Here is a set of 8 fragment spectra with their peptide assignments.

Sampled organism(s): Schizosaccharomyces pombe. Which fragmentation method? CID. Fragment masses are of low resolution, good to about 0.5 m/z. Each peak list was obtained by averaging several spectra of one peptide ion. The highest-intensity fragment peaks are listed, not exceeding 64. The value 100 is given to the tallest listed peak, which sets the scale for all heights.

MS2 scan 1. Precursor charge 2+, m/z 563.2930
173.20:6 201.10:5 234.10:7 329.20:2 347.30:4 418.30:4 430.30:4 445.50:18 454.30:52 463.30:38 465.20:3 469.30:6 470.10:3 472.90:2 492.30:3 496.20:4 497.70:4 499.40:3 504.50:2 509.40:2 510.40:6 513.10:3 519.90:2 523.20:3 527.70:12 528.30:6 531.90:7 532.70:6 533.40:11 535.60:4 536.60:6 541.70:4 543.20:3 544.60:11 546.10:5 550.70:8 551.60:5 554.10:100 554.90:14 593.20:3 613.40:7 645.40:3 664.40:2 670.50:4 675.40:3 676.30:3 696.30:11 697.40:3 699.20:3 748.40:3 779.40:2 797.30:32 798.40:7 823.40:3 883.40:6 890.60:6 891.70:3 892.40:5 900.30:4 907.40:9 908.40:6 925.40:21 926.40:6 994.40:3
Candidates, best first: {"SLQTYDAISK": "99%"}
Bond coverage: 7 of 9
From protein: Translation initiation factor eIF2B subunit epsilon (tif225, P56287)
Position in protein: 276-285
Species: Schizosaccharomyces pombe
Assignments:
173.20 6 n/a
201.10 5 b2
234.10 7 y2
329.20 2 n/a
347.30 4 y3
418.30 4 y4
430.30 4 b4
445.50 18 n/a
454.30 52 y8-18^2+
463.30 38 y8^2+
465.20 3 n/a
469.30 6 n/a
470.10 3 n/a
472.90 2 n/a
492.30 3 n/a
496.20 4 n/a
497.70 4 n/a
499.40 3 n/a
504.50 2 n/a
509.40 2 n/a
510.40 6 n/a
513.10 3 n/a
519.90 2 n/a
523.20 3 n/a
527.70 12 n/a
528.30 6 n/a
531.90 7 n/a
532.70 6 n/a
533.40 11 y5
535.60 4 n/a
536.60 6 n/a
541.70 4 n/a
543.20 3 n/a
544.60 11 n/a
546.10 5 n/a
550.70 8 n/a
551.60 5 n/a
554.10 100 parent-18^2+
554.90 14 n/a
593.20 3 b5
613.40 7 n/a
645.40 3 n/a
664.40 2 n/a
670.50 4 n/a
675.40 3 n/a
676.30 3 n/a
696.30 11 y6
697.40 3 y6 isotope
699.20 3 n/a
748.40 3 n/a
779.40 2 n/a
797.30 32 y7
798.40 7 y7 isotope
823.40 3 n/a
883.40 6 n/a
890.60 6 n/a
891.70 3 n/a
892.40 5 b8
900.30 4 n/a
907.40 9 y8-18
908.40 6 n/a
925.40 21 y8
926.40 6 y8 isotope
994.40 3 n/a

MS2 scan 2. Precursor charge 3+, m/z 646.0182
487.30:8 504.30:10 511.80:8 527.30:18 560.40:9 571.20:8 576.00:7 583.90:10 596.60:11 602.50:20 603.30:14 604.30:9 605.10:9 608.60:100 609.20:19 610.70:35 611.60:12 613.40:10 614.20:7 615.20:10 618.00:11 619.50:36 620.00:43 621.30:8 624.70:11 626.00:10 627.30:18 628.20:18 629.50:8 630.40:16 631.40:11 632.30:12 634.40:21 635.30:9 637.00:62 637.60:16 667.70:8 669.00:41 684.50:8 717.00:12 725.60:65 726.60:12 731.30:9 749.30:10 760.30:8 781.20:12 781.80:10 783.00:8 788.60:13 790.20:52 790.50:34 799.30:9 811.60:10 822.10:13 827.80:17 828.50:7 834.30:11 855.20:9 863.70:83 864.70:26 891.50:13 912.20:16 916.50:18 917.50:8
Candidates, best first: {"LPFEIVALHGQQVQSNR": "99%"}
Bond coverage: 10 of 16
From protein: ATP-dependent rRNA helicase spb4 (spb4, O74764)
Position in protein: 281-297
Species: Schizosaccharomyces pombe
Assignments:
487.30 8 b4
504.30 10 y4
511.80 8 n/a
527.30 18 y9^2+ or y14^3+
560.40 9 n/a
571.20 8 n/a
576.00 7 n/a
583.90 10 y10^2+
596.60 11 n/a
602.50 20 n/a
603.30 14 n/a
604.30 9 n/a
605.10 9 n/a
608.60 100 y16^3+
609.20 19 n/a
610.70 35 n/a
611.60 12 n/a
613.40 10 n/a
614.20 7 n/a
615.20 10 n/a
618.00 11 n/a
619.50 36 y11^2+
620.00 43 n/a
621.30 8 n/a
624.70 11 n/a
626.00 10 n/a
627.30 18 n/a
628.20 18 n/a
629.50 8 n/a
630.40 16 n/a
631.40 11 n/a
632.30 12 n/a
634.40 21 n/a
635.30 9 n/a
637.00 62 n/a
637.60 16 n/a
667.70 8 n/a
669.00 41 y12^2+
684.50 8 n/a
717.00 12 n/a
725.60 65 y13^2+
726.60 12 n/a
731.30 9 y6
749.30 10 n/a
760.30 8 n/a
781.20 12 b14^2+ or y14-18^2+
781.80 10 n/a
783.00 8 n/a
788.60 13 n/a
790.20 52 y14^2+
790.50 34 n/a
799.30 9 n/a
811.60 10 n/a
822.10 13 n/a
827.80 17 n/a
828.50 7 n/a
834.30 11 n/a
855.20 9 n/a
863.70 83 y15^2+
864.70 26 n/a
891.50 13 n/a
912.20 16 y16^2+
916.50 18 y8
917.50 8 y8 isotope

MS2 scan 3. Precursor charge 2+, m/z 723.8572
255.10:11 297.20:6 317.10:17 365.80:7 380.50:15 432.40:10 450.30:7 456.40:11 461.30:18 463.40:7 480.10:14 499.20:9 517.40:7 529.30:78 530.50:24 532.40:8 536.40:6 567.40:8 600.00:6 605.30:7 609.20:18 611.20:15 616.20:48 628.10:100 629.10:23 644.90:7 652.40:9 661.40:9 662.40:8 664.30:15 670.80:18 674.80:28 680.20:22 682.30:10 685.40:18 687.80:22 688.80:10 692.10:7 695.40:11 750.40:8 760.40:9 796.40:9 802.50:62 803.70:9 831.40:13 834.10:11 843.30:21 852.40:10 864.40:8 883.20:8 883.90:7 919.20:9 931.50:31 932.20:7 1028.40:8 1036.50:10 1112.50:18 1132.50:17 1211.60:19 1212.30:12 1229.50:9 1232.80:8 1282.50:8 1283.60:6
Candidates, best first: {"QSVSNEVSSPDVAK": "99%"}
Bond coverage: 7 of 13
From protein: Protein mlo1 (mlo1, O74871)
Position in protein: 131-144
Species: Schizosaccharomyces pombe
Assignments:
255.10 11 n/a
297.20 6 b3-18
317.10 17 y3
365.80 7 n/a
380.50 15 n/a
432.40 10 n/a
450.30 7 n/a
456.40 11 n/a
461.30 18 n/a
463.40 7 n/a
480.10 14 n/a
499.20 9 b5-17
517.40 7 n/a
529.30 78 y5
530.50 24 n/a
532.40 8 n/a
536.40 6 n/a
567.40 8 n/a
600.00 6 n/a
605.30 7 n/a
609.20 18 n/a
611.20 15 n/a
616.20 48 y6 or y12^2+
628.10 100 n/a
629.10 23 n/a
644.90 7 n/a
652.40 9 n/a
661.40 9 n/a
662.40 8 n/a
664.30 15 n/a
670.80 18 n/a
674.80 28 n/a
680.20 22 n/a
682.30 10 n/a
685.40 18 y7-18
687.80 22 n/a
688.80 10 n/a
692.10 7 n/a
695.40 11 n/a
750.40 8 n/a
760.40 9 n/a
796.40 9 n/a
802.50 62 y8
803.70 9 n/a
831.40 13 b8
834.10 11 n/a
843.30 21 n/a
852.40 10 n/a
864.40 8 n/a
883.20 8 n/a
883.90 7 n/a
919.20 9 n/a
931.50 31 y9
932.20 7 n/a
1028.40 8 y10-17
1036.50 10 n/a
1112.50 18 b11-18
1132.50 17 y11
1211.60 19 b12-18
1212.30 12 n/a
1229.50 9 b12
1232.80 8 n/a
1282.50 8 b13-18
1283.60 6 n/a

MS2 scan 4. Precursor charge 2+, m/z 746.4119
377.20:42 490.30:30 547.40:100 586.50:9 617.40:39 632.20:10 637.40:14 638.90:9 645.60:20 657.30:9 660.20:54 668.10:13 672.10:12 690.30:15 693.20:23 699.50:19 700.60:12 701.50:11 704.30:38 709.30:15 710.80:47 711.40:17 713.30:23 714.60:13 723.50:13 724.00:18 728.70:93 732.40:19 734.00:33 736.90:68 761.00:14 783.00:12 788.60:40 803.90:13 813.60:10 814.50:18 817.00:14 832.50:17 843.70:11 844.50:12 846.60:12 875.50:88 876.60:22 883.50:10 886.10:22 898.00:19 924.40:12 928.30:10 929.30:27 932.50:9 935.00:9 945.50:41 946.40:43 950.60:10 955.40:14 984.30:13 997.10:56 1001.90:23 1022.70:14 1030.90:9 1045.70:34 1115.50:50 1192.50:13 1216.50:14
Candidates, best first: {"LADFGLSQLGLTTR": "99%"}
Bond coverage: 9 of 13
From protein: Serine/threonine-protein kinase ppk18 (ppk18, Q8TFG6)
Position in protein: 706-719
Species: Schizosaccharomyces pombe
Assignments:
377.20 42 y3
490.30 30 y4
547.40 100 y5
586.50 9 n/a
617.40 39 b6
632.20 10 n/a
637.40 14 n/a
638.90 9 n/a
645.60 20 n/a
657.30 9 n/a
660.20 54 y6
668.10 13 n/a
672.10 12 n/a
690.30 15 n/a
693.20 23 n/a
699.50 19 n/a
700.60 12 n/a
701.50 11 n/a
704.30 38 b7
709.30 15 n/a
710.80 47 n/a
711.40 17 n/a
713.30 23 n/a
714.60 13 n/a
723.50 13 n/a
724.00 18 n/a
728.70 93 n/a
732.40 19 n/a
734.00 33 n/a
736.90 68 n/a
761.00 14 n/a
783.00 12 n/a
788.60 40 y7
803.90 13 n/a
813.60 10 n/a
814.50 18 b8-18
817.00 14 n/a
832.50 17 b8
843.70 11 n/a
844.50 12 n/a
846.60 12 n/a
875.50 88 y8
876.60 22 y8 isotope
883.50 10 n/a
886.10 22 n/a
898.00 19 n/a
924.40 12 n/a
928.30 10 n/a
929.30 27 n/a
932.50 9 n/a
935.00 9 n/a
945.50 41 b9
946.40 43 n/a
950.60 10 n/a
955.40 14 n/a
984.30 13 n/a
997.10 56 n/a
1001.90 23 n/a
1022.70 14 n/a
1030.90 9 n/a
1045.70 34 y10
1115.50 50 b11
1192.50 13 y11
1216.50 14 b12

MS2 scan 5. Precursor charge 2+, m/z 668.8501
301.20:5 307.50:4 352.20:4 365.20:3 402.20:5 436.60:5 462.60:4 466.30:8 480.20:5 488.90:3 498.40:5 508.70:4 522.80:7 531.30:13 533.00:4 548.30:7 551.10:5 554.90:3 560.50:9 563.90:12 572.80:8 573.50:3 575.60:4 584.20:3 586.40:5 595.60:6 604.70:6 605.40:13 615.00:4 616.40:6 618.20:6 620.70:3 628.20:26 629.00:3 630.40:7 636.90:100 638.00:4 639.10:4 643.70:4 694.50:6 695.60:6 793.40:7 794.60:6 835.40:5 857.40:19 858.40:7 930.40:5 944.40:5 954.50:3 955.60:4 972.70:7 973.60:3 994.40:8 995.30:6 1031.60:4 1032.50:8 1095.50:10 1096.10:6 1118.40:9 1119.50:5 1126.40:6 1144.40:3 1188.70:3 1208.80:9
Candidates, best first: {"KLTHYVTEM(ox)AK": "99%"}
Bond coverage: 6 of 10
From protein: Fatty acid synthase subunit alpha (fas2, Q10289)
Position in protein: 517-527
Species: Schizosaccharomyces pombe
Assignments:
301.20 5 n/a
307.50 4 n/a
352.20 4 n/a
365.20 3 y3
402.20 5 n/a
436.60 5 n/a
462.60 4 n/a
466.30 8 n/a
480.20 5 b4
488.90 3 n/a
498.40 5 n/a
508.70 4 n/a
522.80 7 n/a
531.30 13 n/a
533.00 4 n/a
548.30 7 n/a
551.10 5 n/a
554.90 3 n/a
560.50 9 b9^2+
563.90 12 n/a
572.80 8 n/a
573.50 3 n/a
575.60 4 n/a
584.20 3 n/a
586.40 5 n/a
595.60 6 n/a
604.70 6 n/a
605.40 13 n/a
615.00 4 n/a
616.40 6 n/a
618.20 6 n/a
620.70 3 n/a
628.20 26 n/a
629.00 3 n/a
630.40 7 n/a
636.90 100 n/a
638.00 4 n/a
639.10 4 n/a
643.70 4 n/a
694.50 6 n/a
695.60 6 n/a
793.40 7 n/a
794.60 6 n/a
835.40 5 n/a
857.40 19 y7
858.40 7 y7 isotope
930.40 5 n/a
944.40 5 n/a
954.50 3 b8-18
955.60 4 b8-17
972.70 7 b8
973.60 3 b8 isotope
994.40 8 y8
995.30 6 n/a
1031.60 4 n/a
1032.50 8 n/a
1095.50 10 y9
1096.10 6 n/a
1118.40 9 n/a
1119.50 5 n/a
1126.40 6 n/a
1144.40 3 n/a
1188.70 3 n/a
1208.80 9 y10

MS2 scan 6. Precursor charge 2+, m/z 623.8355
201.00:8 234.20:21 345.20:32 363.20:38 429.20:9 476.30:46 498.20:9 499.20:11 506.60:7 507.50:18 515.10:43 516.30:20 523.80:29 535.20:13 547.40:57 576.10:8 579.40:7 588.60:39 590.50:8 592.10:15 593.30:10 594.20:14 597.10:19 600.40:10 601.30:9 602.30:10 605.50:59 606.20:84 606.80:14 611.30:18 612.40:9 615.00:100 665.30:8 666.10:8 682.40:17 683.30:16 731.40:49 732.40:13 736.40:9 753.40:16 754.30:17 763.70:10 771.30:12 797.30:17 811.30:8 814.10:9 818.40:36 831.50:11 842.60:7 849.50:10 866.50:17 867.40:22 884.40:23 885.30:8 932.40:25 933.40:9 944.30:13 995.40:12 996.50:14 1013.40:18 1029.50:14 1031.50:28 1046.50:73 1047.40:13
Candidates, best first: {"SLNNSLAALESK": "99%"}
Bond coverage: 8 of 11
From protein: Intracellular protein transport protein uso1 (uso1, Q09857)
Position in protein: 768-779
Species: Schizosaccharomyces pombe
Assignments:
201.00 8 b2
234.20 21 y2
345.20 32 n/a
363.20 38 y3
429.20 9 b4
476.30 46 y4
498.20 9 b5-18
499.20 11 b5-17
506.60 7 n/a
507.50 18 n/a
515.10 43 n/a
516.30 20 n/a
523.80 29 y10^2+
535.20 13 n/a
547.40 57 y5
576.10 8 n/a
579.40 7 n/a
588.60 39 n/a
590.50 8 n/a
592.10 15 n/a
593.30 10 n/a
594.20 14 n/a
597.10 19 n/a
600.40 10 n/a
601.30 9 n/a
602.30 10 n/a
605.50 59 n/a
606.20 84 n/a
606.80 14 n/a
611.30 18 b6-18
612.40 9 b6-18 isotope
615.00 100 parent-18^2+
665.30 8 n/a
666.10 8 n/a
682.40 17 b7-18
683.30 16 n/a
731.40 49 y7
732.40 13 y7 isotope
736.40 9 n/a
753.40 16 b8-18
754.30 17 b8-17
763.70 10 n/a
771.30 12 b8
797.30 17 n/a
811.30 8 n/a
814.10 9 n/a
818.40 36 y8
831.50 11 n/a
842.60 7 n/a
849.50 10 n/a
866.50 17 b9-18
867.40 22 b9-17
884.40 23 b9
885.30 8 b9 isotope
932.40 25 y9
933.40 9 y9 isotope
944.30 13 n/a
995.40 12 b10-18
996.50 14 b10-17
1013.40 18 b10
1029.50 14 y10-17
1031.50 28 n/a
1046.50 73 y10
1047.40 13 y10 isotope

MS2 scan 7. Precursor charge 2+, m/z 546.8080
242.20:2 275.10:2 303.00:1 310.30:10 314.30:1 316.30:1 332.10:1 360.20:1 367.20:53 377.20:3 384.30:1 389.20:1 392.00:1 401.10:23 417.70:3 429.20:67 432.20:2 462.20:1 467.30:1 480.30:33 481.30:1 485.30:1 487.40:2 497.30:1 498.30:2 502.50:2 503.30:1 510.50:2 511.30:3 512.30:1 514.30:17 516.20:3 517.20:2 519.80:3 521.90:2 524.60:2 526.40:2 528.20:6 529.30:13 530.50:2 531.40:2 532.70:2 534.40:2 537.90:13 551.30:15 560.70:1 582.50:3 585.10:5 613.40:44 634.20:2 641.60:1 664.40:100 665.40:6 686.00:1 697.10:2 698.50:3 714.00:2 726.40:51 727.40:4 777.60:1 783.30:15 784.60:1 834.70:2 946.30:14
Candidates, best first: {"Q(pyro)FGLLAIGYK": "99%"}
Bond coverage: 7 of 9
From protein: Probable arginine--tRNA ligase, cytoplasmic (mrs1, O74781)
Position in protein: 193-202
Species: Schizosaccharomyces pombe
Assignments:
242.20 2 n/a
275.10 2 n/a
303.00 1 n/a
310.30 10 y2
314.30 1 n/a
316.30 1 n/a
332.10 1 n/a
360.20 1 n/a
367.20 53 y3
377.20 3 n/a
384.30 1 n/a
389.20 1 n/a
392.00 1 n/a
401.10 23 a4
417.70 3 y8^2+
429.20 67 b4
432.20 2 n/a
462.20 1 n/a
467.30 1 n/a
480.30 33 y4
481.30 1 y4 isotope
485.30 1 n/a
487.40 2 n/a
497.30 1 n/a
498.30 2 n/a
502.50 2 n/a
503.30 1 n/a
510.50 2 n/a
511.30 3 n/a
512.30 1 n/a
514.30 17 a5
516.20 3 n/a
517.20 2 n/a
519.80 3 n/a
521.90 2 n/a
524.60 2 n/a
526.40 2 n/a
528.20 6 n/a
529.30 13 n/a
530.50 2 n/a
531.40 2 n/a
532.70 2 n/a
534.40 2 n/a
537.90 13 parent-18^2+
551.30 15 y5
560.70 1 n/a
582.50 3 n/a
585.10 5 n/a
613.40 44 b6
634.20 2 n/a
641.60 1 n/a
664.40 100 y6
665.40 6 y6 isotope
686.00 1 n/a
697.10 2 n/a
698.50 3 a7
714.00 2 n/a
726.40 51 b7
727.40 4 b7 isotope
777.60 1 n/a
783.30 15 b8
784.60 1 n/a
834.70 2 n/a
946.30 14 b9

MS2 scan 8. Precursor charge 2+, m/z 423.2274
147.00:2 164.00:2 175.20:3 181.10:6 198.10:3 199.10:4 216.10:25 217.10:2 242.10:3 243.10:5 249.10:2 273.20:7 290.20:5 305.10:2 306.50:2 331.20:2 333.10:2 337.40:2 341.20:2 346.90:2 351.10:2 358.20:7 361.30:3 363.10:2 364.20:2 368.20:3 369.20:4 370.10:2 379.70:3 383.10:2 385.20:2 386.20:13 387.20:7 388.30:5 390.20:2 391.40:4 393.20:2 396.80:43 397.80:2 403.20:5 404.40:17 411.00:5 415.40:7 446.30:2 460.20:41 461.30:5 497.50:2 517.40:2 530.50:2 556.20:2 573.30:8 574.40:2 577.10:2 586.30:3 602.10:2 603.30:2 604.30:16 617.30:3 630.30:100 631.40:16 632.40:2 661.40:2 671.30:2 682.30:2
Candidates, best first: {"SQGLGLDR": "99%"}
Bond coverage: 7 of 7
From protein: Hydroxymethylglutaryl-CoA synthase (hcs1, P54874)
Position in protein: 236-243
Species: Schizosaccharomyces pombe
Assignments:
147.00 2 n/a
164.00 2 n/a
175.20 3 y1
181.10 6 n/a
198.10 3 b2-18
199.10 4 b2-17
216.10 25 b2
217.10 2 n/a
242.10 3 n/a
243.10 5 n/a
249.10 2 n/a
273.20 7 n/a
290.20 5 y2
305.10 2 n/a
306.50 2 n/a
331.20 2 n/a
333.10 2 n/a
337.40 2 n/a
341.20 2 n/a
346.90 2 n/a
351.10 2 n/a
358.20 7 a4
361.30 3 n/a
363.10 2 n/a
364.20 2 n/a
368.20 3 b4-18
369.20 4 b4-17
370.10 2 n/a
379.70 3 y7^2+
383.10 2 n/a
385.20 2 y3-18
386.20 13 b4
387.20 7 n/a
388.30 5 n/a
390.20 2 n/a
391.40 4 n/a
393.20 2 n/a
396.80 43 n/a
397.80 2 n/a
403.20 5 y3
404.40 17 n/a
411.00 5 n/a
415.40 7 n/a
446.30 2 n/a
460.20 41 y4
461.30 5 y4 isotope
497.50 2 n/a
517.40 2 n/a
530.50 2 n/a
556.20 2 n/a
573.30 8 y5
574.40 2 y5 isotope
577.10 2 n/a
586.30 3 n/a
602.10 2 n/a
603.30 2 n/a
604.30 16 n/a
617.30 3 n/a
630.30 100 y6
631.40 16 y6 isotope
632.40 2 n/a
661.40 2 n/a
671.30 2 b7
682.30 2 n/a